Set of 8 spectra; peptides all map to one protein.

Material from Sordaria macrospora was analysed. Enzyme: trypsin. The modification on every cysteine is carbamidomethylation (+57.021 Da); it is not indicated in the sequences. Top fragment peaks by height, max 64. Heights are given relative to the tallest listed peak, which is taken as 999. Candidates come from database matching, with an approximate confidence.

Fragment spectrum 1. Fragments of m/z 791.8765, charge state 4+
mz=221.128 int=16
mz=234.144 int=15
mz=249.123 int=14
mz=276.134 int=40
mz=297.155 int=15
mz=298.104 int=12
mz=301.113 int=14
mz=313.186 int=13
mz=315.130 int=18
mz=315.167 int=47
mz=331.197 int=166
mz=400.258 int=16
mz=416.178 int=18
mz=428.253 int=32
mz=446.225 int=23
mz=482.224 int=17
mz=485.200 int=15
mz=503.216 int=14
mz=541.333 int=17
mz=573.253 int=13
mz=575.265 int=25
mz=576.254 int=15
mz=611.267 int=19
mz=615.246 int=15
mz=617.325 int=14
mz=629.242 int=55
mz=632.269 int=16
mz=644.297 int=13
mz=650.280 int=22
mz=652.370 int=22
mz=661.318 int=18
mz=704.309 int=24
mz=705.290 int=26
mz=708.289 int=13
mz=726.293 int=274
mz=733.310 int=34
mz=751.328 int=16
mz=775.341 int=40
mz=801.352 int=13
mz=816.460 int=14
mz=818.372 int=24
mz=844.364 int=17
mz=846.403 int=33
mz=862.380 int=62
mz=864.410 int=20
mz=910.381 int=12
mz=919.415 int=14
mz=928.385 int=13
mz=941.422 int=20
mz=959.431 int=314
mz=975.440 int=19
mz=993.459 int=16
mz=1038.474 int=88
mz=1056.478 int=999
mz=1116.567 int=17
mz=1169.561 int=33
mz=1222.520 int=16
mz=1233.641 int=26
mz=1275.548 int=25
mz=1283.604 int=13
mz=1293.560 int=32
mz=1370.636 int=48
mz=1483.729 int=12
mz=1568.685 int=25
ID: GQETSFTLENDAFQILSNLPPSAEEDPSK (confidence 99%)
Ions assigned:
mz=221.128 int=16 internal FT-CO
mz=234.144 int=15 y(2)
mz=249.123 int=14 internal FT
mz=276.134 int=40 internal FQ
mz=297.155 int=15 internal LSN-H2O
mz=298.104 int=12 b(3)-NH3
mz=301.113 int=14 internal NDA
mz=313.186 int=13 y(3)-H2O
mz=315.130 int=18 b(3)
mz=315.167 int=47 internal LSN
mz=331.197 int=166 y(3)
mz=400.258 int=16 ?
mz=416.178 int=18 b(4)
mz=428.253 int=32 internal ILSN
mz=446.225 int=23 y(4)
mz=482.224 int=17 internal PPSAE
mz=485.200 int=15 b(5)-H2O
mz=503.216 int=14 b(5)
mz=541.333 int=17 ?
mz=573.253 int=13 ?
mz=575.265 int=25 y(5)
mz=576.254 int=15 ?
mz=611.267 int=19 internal PPSAEE
mz=615.246 int=15 ?
mz=617.325 int=14 ?
mz=629.242 int=55 internal PSAEED
mz=632.269 int=16 b(6)-H2O
mz=644.297 int=13 ?
mz=650.280 int=22 b(6)
mz=652.370 int=22 ?
mz=661.318 int=18 ?
mz=704.309 int=24 y(6)
mz=705.290 int=26 ?
mz=708.289 int=13 ?
mz=726.293 int=274 ?
mz=733.310 int=34 b(7)-H2O
mz=751.328 int=16 b(7)
mz=775.341 int=40 y(7)
mz=801.352 int=13 ?
mz=816.460 int=14 ?
mz=818.372 int=24 ?
mz=844.364 int=17 y(8)-H2O
mz=846.403 int=33 b(8)-H2O
mz=862.380 int=62 y(8)
mz=864.410 int=20 b(8)
mz=910.381 int=12 ?
mz=919.415 int=14 ?
mz=928.385 int=13 ?
mz=941.422 int=20 y(9)-H2O
mz=959.431 int=314 y(9)
mz=975.440 int=19 b(9)-H2O
mz=993.459 int=16 b(9)
mz=1038.474 int=88 y(10)-H2O
mz=1056.478 int=999 y(10)
mz=1116.567 int=17 ?
mz=1169.561 int=33 y(11)
mz=1222.520 int=16 b(11)
mz=1233.641 int=26 ?
mz=1275.548 int=25 b(12)-H2O
mz=1283.604 int=13 y(12)
mz=1293.560 int=32 b(12)
mz=1370.636 int=48 y(13)
mz=1483.729 int=12 y(14)
mz=1568.685 int=25 b(14)

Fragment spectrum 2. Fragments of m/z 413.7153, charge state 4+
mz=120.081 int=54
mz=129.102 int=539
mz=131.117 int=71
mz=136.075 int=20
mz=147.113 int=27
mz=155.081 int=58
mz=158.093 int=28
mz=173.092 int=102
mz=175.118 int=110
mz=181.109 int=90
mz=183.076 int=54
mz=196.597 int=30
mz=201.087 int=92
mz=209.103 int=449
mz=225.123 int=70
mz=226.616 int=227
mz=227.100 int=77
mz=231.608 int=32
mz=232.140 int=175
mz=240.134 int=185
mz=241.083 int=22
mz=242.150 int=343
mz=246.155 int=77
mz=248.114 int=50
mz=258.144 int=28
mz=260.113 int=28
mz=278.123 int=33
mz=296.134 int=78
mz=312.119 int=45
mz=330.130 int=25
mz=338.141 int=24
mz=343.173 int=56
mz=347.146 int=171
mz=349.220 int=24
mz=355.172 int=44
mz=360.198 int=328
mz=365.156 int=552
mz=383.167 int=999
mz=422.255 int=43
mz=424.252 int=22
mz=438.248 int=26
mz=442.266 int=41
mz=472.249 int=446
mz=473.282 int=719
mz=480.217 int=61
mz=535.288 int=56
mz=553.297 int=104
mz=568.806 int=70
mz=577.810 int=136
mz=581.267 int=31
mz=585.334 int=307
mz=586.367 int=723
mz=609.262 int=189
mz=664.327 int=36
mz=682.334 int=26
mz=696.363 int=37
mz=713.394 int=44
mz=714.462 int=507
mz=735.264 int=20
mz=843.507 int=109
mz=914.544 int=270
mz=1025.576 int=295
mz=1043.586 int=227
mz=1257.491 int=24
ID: HASSPEEAEKLLQGR (confidence 99%)
Ions assigned:
mz=120.081 int=54 ?
mz=129.102 int=539 ?
mz=131.117 int=71 ?
mz=136.075 int=20 ?
mz=147.113 int=27 ?
mz=155.081 int=58 ?
mz=158.093 int=28 y(1)-NH3
mz=173.092 int=102 internal EA-CO
mz=175.118 int=110 y(1)
mz=181.109 int=90 a(2)
mz=183.076 int=54 internal EA-H2O
mz=196.597 int=30 ?
mz=201.087 int=92 internal EA
mz=209.103 int=449 b(2)
mz=225.123 int=70 ?
mz=226.616 int=227 ?
mz=227.100 int=77 internal PE
mz=231.608 int=32 b(5)-H2O++
mz=232.140 int=175 y(2)
mz=240.134 int=185 internal EK-H2O
mz=241.083 int=22 ?
mz=242.150 int=343 internal LQ
mz=246.155 int=77 ?
mz=248.114 int=50 ?
mz=258.144 int=28 internal EK
mz=260.113 int=28 ?
mz=278.123 int=33 b(3)-H2O
mz=296.134 int=78 b(3)
mz=312.119 int=45 internal EEA-H2O
mz=330.130 int=25 internal EEA
mz=338.141 int=24 ?
mz=343.173 int=56 y(3)-NH3
mz=347.146 int=171 ?
mz=349.220 int=24 y(6)-NH3++
mz=355.172 int=44 a(4)
mz=360.198 int=328 y(3)
mz=365.156 int=552 b(4)-H2O
mz=383.167 int=999 b(4)
mz=422.255 int=43 y(7)++
mz=424.252 int=22 ?
mz=438.248 int=26 ?
mz=442.266 int=41 internal AEKL
mz=472.249 int=446 ?
mz=473.282 int=719 y(4)
mz=480.217 int=61 b(5)
mz=535.288 int=56 ?
mz=553.297 int=104 ?
mz=568.806 int=70 ?
mz=577.810 int=136 y(10)-H2O++
mz=581.267 int=31 a(6)
mz=585.334 int=307 ?
mz=586.367 int=723 y(5)
mz=609.262 int=189 b(6)
mz=664.327 int=36 ?
mz=682.334 int=26 ?
mz=696.363 int=37 ?
mz=713.394 int=44 ?
mz=714.462 int=507 y(6)
mz=735.264 int=20 ?
mz=843.507 int=109 y(7)
mz=914.544 int=270 y(8)
mz=1025.576 int=295 y(9)-H2O
mz=1043.586 int=227 y(9)
mz=1257.491 int=24 ?

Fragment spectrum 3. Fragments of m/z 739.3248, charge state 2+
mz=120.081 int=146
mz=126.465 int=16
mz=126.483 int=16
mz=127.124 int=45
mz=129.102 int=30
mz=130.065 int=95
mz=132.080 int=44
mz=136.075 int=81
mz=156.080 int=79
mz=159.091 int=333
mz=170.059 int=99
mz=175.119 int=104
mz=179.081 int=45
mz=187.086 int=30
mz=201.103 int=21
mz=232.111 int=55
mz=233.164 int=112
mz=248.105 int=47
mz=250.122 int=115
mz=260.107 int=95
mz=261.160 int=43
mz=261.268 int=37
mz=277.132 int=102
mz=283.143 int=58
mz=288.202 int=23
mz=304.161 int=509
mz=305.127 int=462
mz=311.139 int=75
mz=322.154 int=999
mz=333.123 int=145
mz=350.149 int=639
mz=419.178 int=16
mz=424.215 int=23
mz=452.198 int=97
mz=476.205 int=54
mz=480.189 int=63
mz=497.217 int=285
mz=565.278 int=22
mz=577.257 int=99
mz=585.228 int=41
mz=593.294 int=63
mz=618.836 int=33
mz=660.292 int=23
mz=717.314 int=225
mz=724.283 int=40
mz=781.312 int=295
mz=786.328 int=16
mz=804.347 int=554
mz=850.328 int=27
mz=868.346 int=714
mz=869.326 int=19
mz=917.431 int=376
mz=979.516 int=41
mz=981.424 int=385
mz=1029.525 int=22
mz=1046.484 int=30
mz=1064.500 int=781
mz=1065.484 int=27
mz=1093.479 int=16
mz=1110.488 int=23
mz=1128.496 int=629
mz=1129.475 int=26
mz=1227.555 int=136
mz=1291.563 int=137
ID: WYFLSGM(+15.99)TGDER (confidence 99%)
Ions assigned:
mz=120.081 int=146 immonium F
mz=126.465 int=16 ?
mz=126.483 int=16 ?
mz=127.124 int=45 ?
mz=129.102 int=30 ?
mz=130.065 int=95 ?
mz=132.080 int=44 ?
mz=136.075 int=81 immonium Y
mz=156.080 int=79 ?
mz=159.091 int=333 immonium W
mz=170.059 int=99 ?
mz=175.119 int=104 y(1)
mz=179.081 int=45 ?
mz=187.086 int=30 ?
mz=201.103 int=21 ?
mz=232.111 int=55 ?
mz=233.164 int=112 internal FL-CO
mz=248.105 int=47 ?
mz=250.122 int=115 ?
mz=260.107 int=95 ?
mz=261.160 int=43 internal FL
mz=261.268 int=37 ?
mz=277.132 int=102 ?
mz=283.143 int=58 internal YF-CO
mz=288.202 int=23 ?
mz=304.161 int=509 y(2)
mz=305.127 int=462 ?
mz=311.139 int=75 internal YF
mz=322.154 int=999 a(2)
mz=333.123 int=145 ?
mz=350.149 int=639 b(2)
mz=419.178 int=16 ?
mz=424.215 int=23 ?
mz=452.198 int=97 ?
mz=476.205 int=54 y(4)
mz=480.189 int=63 ?
mz=497.217 int=285 b(3)
mz=565.278 int=22 ?
mz=577.257 int=99 y(5)
mz=585.228 int=41 ?
mz=593.294 int=63 ?
mz=618.836 int=33 ?
mz=660.292 int=23 y(6)-CH4SO
mz=717.314 int=225 y(7)-CH4SO
mz=724.283 int=40 ?
mz=781.312 int=295 y(7)
mz=786.328 int=16 ?
mz=804.347 int=554 y(8)-CH4SO
mz=850.328 int=27 y(8)-H2O
mz=868.346 int=714 y(8)
mz=869.326 int=19 ?
mz=917.431 int=376 y(9)-CH4SO
mz=979.516 int=41 ?
mz=981.424 int=385 y(9)
mz=1029.525 int=22 ?
mz=1046.484 int=30 ?
mz=1064.500 int=781 y(10)-CH4SO
mz=1065.484 int=27 ?
mz=1093.479 int=16 ?
mz=1110.488 int=23 y(10)-H2O
mz=1128.496 int=629 y(10)
mz=1129.475 int=26 ?
mz=1227.555 int=136 y(11)-CH4SO
mz=1291.563 int=137 y(11)

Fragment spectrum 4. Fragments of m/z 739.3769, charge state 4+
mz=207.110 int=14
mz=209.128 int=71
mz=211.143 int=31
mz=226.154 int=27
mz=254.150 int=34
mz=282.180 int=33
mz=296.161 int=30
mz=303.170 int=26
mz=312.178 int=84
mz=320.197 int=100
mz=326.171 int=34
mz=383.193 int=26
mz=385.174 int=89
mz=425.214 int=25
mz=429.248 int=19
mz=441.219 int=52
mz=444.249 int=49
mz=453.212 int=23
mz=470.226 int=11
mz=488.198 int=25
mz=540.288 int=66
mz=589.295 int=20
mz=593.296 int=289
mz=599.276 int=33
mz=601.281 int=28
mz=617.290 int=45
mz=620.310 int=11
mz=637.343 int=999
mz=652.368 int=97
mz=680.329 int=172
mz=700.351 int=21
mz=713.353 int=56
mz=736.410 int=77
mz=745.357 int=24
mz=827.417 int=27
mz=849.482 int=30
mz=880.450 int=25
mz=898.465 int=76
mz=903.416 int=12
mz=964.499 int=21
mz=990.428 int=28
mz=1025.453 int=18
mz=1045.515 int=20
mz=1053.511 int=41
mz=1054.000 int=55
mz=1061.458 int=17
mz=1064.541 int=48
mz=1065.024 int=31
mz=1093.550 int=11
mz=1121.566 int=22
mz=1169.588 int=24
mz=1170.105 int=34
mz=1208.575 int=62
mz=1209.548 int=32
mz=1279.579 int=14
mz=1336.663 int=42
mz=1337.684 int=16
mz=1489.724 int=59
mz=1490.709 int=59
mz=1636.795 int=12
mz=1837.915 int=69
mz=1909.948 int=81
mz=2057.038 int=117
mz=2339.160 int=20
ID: GPVESFPLAFASSQTVKDEDIVPVEHR (confidence 99%)
Ions assigned:
mz=207.110 int=14 ?
mz=209.128 int=71 ?
mz=211.143 int=31 internal PL
mz=226.154 int=27 a(3)
mz=254.150 int=34 b(3)
mz=282.180 int=33 internal PLA
mz=296.161 int=30 ?
mz=303.170 int=26 ?
mz=312.178 int=84 y(2)
mz=320.197 int=100 ?
mz=326.171 int=34 internal PVE
mz=383.193 int=26 b(4)
mz=385.174 int=89 ?
mz=425.214 int=25 ?
mz=429.248 int=19 internal FPLA
mz=441.219 int=52 y(3)
mz=444.249 int=49 ?
mz=453.212 int=23 ?
mz=470.226 int=11 b(5)
mz=488.198 int=25 internal KDED
mz=540.288 int=66 y(4)
mz=589.295 int=20 a(6)
mz=593.296 int=289 ?
mz=599.276 int=33 b(6)-H2O
mz=601.281 int=28 ?
mz=617.290 int=45 b(6)
mz=620.310 int=11 y(5)-NH3
mz=637.343 int=999 y(5)
mz=652.368 int=97 ?
mz=680.329 int=172 ?
mz=700.351 int=21 ?
mz=713.353 int=56 ?
mz=736.410 int=77 y(6)
mz=745.357 int=24 ?
mz=827.417 int=27 b(8)
mz=849.482 int=30 y(7)
mz=880.450 int=25 b(9)-H2O
mz=898.465 int=76 b(9)
mz=903.416 int=12 ?
mz=964.499 int=21 ?
mz=990.428 int=28 ?
mz=1025.453 int=18 ?
mz=1045.515 int=20 b(10)
mz=1053.511 int=41 b(20)++
mz=1054.000 int=55 ?
mz=1061.458 int=17 ?
mz=1064.541 int=48 y(19)++
mz=1065.024 int=31 ?
mz=1093.550 int=11 y(9)
mz=1121.566 int=22 ?
mz=1169.588 int=24 y(21)++
mz=1170.105 int=34 ?
mz=1208.575 int=62 y(10)
mz=1209.548 int=32 ?
mz=1279.579 int=14 ?
mz=1336.663 int=42 y(11)
mz=1337.684 int=16 ?
mz=1489.724 int=59 ?
mz=1490.709 int=59 ?
mz=1636.795 int=12 ?
mz=1837.915 int=69 ?
mz=1909.948 int=81 y(17)
mz=2057.038 int=117 y(18)
mz=2339.160 int=20 ?

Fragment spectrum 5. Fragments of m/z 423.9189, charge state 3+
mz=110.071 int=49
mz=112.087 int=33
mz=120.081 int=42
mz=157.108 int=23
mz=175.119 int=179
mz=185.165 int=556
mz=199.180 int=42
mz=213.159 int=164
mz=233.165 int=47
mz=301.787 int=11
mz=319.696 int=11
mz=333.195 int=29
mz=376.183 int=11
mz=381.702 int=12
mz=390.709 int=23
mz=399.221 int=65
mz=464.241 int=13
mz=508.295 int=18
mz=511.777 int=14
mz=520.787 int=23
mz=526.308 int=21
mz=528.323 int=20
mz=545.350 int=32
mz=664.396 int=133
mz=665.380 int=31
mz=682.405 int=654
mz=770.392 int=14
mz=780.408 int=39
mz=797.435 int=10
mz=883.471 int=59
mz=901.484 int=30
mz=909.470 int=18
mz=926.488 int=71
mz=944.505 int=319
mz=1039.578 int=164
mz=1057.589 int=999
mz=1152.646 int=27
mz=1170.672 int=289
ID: VIIFDHTIRR (confidence 99%)
Ions assigned:
mz=110.071 int=49 immonium H
mz=112.087 int=33 immonium R-NH3
mz=120.081 int=42 immonium F
mz=157.108 int=23 y(1)-H2O
mz=175.119 int=179 y(1)
mz=185.165 int=556 a(2)
mz=199.180 int=42 ?
mz=213.159 int=164 b(2)
mz=233.165 int=47 ?
mz=301.787 int=11 ?
mz=319.696 int=11 ?
mz=333.195 int=29 y(5)-NH3++
mz=376.183 int=11 internal IFD
mz=381.702 int=12 ?
mz=390.709 int=23 y(6)-NH3++
mz=399.221 int=65 y(6)++
mz=464.241 int=13 y(7)-NH3++
mz=508.295 int=18 internal HTIR
mz=511.777 int=14 ?
mz=520.787 int=23 y(8)-NH3++
mz=526.308 int=21 ?
mz=528.323 int=20 y(4)-NH3
mz=545.350 int=32 y(4)
mz=664.396 int=133 y(5)-H2O
mz=665.380 int=31 y(5)-NH3
mz=682.405 int=654 y(5)
mz=770.392 int=14 ?
mz=780.408 int=39 y(6)-NH3
mz=797.435 int=10 y(6)
mz=883.471 int=59 ?
mz=901.484 int=30 ?
mz=909.470 int=18 ?
mz=926.488 int=71 y(7)-H2O
mz=944.505 int=319 y(7)
mz=1039.578 int=164 y(8)-H2O
mz=1057.589 int=999 y(8)
mz=1152.646 int=27 ?
mz=1170.672 int=289 y(9)

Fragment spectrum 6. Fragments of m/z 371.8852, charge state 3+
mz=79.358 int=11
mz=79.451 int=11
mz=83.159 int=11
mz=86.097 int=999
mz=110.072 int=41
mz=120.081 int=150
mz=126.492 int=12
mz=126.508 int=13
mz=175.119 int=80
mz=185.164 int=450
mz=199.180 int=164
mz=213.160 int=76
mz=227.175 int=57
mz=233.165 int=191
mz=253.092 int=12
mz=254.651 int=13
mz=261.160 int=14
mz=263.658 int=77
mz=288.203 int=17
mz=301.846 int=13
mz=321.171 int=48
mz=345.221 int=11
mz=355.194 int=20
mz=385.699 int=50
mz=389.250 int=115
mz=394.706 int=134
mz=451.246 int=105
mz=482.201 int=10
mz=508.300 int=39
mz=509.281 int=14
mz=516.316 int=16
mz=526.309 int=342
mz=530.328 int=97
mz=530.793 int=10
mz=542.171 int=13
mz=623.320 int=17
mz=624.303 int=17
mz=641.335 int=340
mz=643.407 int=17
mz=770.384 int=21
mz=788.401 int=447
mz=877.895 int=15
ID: VIIFDHTIR (confidence 99%)
Ions assigned:
mz=79.358 int=11 ?
mz=79.451 int=11 ?
mz=83.159 int=11 ?
mz=86.097 int=999 immonium L/I
mz=110.072 int=41 immonium H
mz=120.081 int=150 immonium F
mz=126.492 int=12 ?
mz=126.508 int=13 ?
mz=175.119 int=80 y(1)
mz=185.164 int=450 a(2)
mz=199.180 int=164 internal II-CO
mz=213.160 int=76 b(2)
mz=227.175 int=57 internal II
mz=233.165 int=191 internal IF-CO
mz=253.092 int=12 internal DH
mz=254.651 int=13 y(4)-H2O++
mz=261.160 int=14 internal IF
mz=263.658 int=77 y(4)++
mz=288.203 int=17 y(2)
mz=301.846 int=13 ?
mz=321.171 int=48 y(5)++
mz=345.221 int=11 ?
mz=355.194 int=20 ?
mz=385.699 int=50 y(6)-H2O++
mz=389.250 int=115 y(3)
mz=394.706 int=134 y(6)++
mz=451.246 int=105 y(7)++
mz=482.201 int=10 ?
mz=508.300 int=39 y(4)-H2O
mz=509.281 int=14 y(4)-NH3
mz=516.316 int=16 ?
mz=526.309 int=342 y(4)
mz=530.328 int=97 ?
mz=530.793 int=10 ?
mz=542.171 int=13 ?
mz=623.320 int=17 y(5)-H2O
mz=624.303 int=17 y(5)-NH3
mz=641.335 int=340 y(5)
mz=643.407 int=17 ?
mz=770.384 int=21 ?
mz=788.401 int=447 y(6)
mz=877.895 int=15 ?

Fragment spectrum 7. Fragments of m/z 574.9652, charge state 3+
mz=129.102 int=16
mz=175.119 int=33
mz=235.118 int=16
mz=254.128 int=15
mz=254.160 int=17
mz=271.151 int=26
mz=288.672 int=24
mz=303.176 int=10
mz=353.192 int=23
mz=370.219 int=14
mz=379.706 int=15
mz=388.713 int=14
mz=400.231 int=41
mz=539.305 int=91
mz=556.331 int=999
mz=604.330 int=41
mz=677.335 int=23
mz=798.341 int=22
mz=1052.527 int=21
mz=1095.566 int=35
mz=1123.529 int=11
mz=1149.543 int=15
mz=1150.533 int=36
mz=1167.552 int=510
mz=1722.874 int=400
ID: GGRVPHTAFEDPRQR (confidence 99%)
Ions assigned:
mz=129.102 int=16 ?
mz=175.119 int=33 y(1)
mz=235.118 int=16 internal PH
mz=254.128 int=15 b(3)-NH3
mz=254.160 int=17 internal PR
mz=271.151 int=26 b(3)
mz=288.672 int=24 ?
mz=303.176 int=10 y(2)
mz=353.192 int=23 b(7)++
mz=370.219 int=14 b(4)
mz=379.706 int=15 b(8)-H2O++
mz=388.713 int=14 b(8)++
mz=400.231 int=41 ?
mz=539.305 int=91 y(4)-NH3
mz=556.331 int=999 y(4)
mz=604.330 int=41 b(6)
mz=677.335 int=23 y(11)++
mz=798.341 int=22 ?
mz=1052.527 int=21 b(10)
mz=1095.566 int=35 ?
mz=1123.529 int=11 ?
mz=1149.543 int=15 b(11)-H2O
mz=1150.533 int=36 b(11)-NH3
mz=1167.552 int=510 b(11)
mz=1722.874 int=400 parent

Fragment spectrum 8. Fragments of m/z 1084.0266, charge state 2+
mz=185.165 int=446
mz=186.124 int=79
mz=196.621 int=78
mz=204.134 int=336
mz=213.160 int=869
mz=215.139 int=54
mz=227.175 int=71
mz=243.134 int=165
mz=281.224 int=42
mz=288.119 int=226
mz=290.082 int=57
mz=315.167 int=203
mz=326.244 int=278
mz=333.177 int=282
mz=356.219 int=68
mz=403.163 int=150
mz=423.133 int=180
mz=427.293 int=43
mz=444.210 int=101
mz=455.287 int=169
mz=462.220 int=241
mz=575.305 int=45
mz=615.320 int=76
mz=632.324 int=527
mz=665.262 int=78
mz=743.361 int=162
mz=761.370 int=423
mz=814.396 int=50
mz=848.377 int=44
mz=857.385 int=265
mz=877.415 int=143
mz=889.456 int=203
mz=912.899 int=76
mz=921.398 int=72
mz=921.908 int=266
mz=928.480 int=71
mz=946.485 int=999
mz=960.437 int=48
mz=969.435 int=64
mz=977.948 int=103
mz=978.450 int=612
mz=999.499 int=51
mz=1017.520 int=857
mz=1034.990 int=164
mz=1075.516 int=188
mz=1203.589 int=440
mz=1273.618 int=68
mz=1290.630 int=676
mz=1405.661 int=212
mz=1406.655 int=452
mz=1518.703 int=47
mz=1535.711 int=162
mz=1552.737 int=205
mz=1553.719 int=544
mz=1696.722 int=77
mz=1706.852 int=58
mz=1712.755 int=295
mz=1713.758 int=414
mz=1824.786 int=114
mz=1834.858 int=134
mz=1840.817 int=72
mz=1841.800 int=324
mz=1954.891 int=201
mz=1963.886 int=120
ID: VLLECFDSWAGKEGLEEGK (confidence 99%)
Ions assigned:
mz=185.165 int=446 a(2)
mz=186.124 int=79 y(2)-H2O
mz=196.621 int=78 ?
mz=204.134 int=336 y(2)
mz=213.160 int=869 b(2)
mz=215.139 int=54 internal LE-CO
mz=227.175 int=71 internal LL
mz=243.134 int=165 internal LE
mz=281.224 int=42 ?
mz=288.119 int=226 ?
mz=290.082 int=57 internal EC
mz=315.167 int=203 y(3)-H2O
mz=326.244 int=278 b(3)
mz=333.177 int=282 y(3)
mz=356.219 int=68 internal LLE
mz=403.163 int=150 internal LEC
mz=423.133 int=180 internal CFD
mz=427.293 int=43 a(4)
mz=444.210 int=101 y(4)-H2O
mz=455.287 int=169 b(4)
mz=462.220 int=241 y(4)
mz=575.305 int=45 y(5)
mz=615.320 int=76 b(5)
mz=632.324 int=527 y(6)
mz=665.262 int=78 ?
mz=743.361 int=162 y(7)-H2O
mz=761.370 int=423 y(7)
mz=814.396 int=50 ?
mz=848.377 int=44 y(15)-NH3++
mz=857.385 int=265 ?
mz=877.415 int=143 b(7)
mz=889.456 int=203 y(8)
mz=912.899 int=76 y(16)-NH3++
mz=921.398 int=72 y(16)++
mz=921.908 int=266 ?
mz=928.480 int=71 y(9)-H2O
mz=946.485 int=999 y(9)
mz=960.437 int=48 ?
mz=969.435 int=64 y(17)-NH3++
mz=977.948 int=103 y(17)++
mz=978.450 int=612 ?
mz=999.499 int=51 y(10)-H2O
mz=1017.520 int=857 y(10)
mz=1034.990 int=164 ?
mz=1075.516 int=188 parent-NH3++
mz=1203.589 int=440 y(11)
mz=1273.618 int=68 y(12)-NH3
mz=1290.630 int=676 y(12)
mz=1405.661 int=212 y(13)
mz=1406.655 int=452 b(12)
mz=1518.703 int=47 b(13)-NH3
mz=1535.711 int=162 b(13)
mz=1552.737 int=205 y(14)
mz=1553.719 int=544 ?
mz=1696.722 int=77 ?
mz=1706.852 int=58 ?
mz=1712.755 int=295 y(15)
mz=1713.758 int=414 y(15) iso1
mz=1824.786 int=114 y(16)-NH3
mz=1834.858 int=134 b(16)
mz=1840.817 int=72 ?
mz=1841.800 int=324 y(16)
mz=1954.891 int=201 y(17)
mz=1963.886 int=120 b(17)

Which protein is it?
7alpha-cephem-methoxylase P8 chain (SMACR_02342, A0A8S8ZXA4).

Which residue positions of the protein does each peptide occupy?
GQETSFTLENDAFQILSNLPPSAEEDPSK (66-94), VIIFDHTIR (127-135), VIIFDHTIRR (127-136), HASSPEEAEKLLQGR (165-179), GPVESFPLAFASSQTVKDEDIVPVEHR (192-218), WYFLSGMTGDER (238-249), VLLECFDSWAGKEGLEEGK (250-268), GGRVPHTAFEDPRQR (272-286).

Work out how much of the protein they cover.
Residues covered: 127; residues in the protein: 304; coverage: 42%.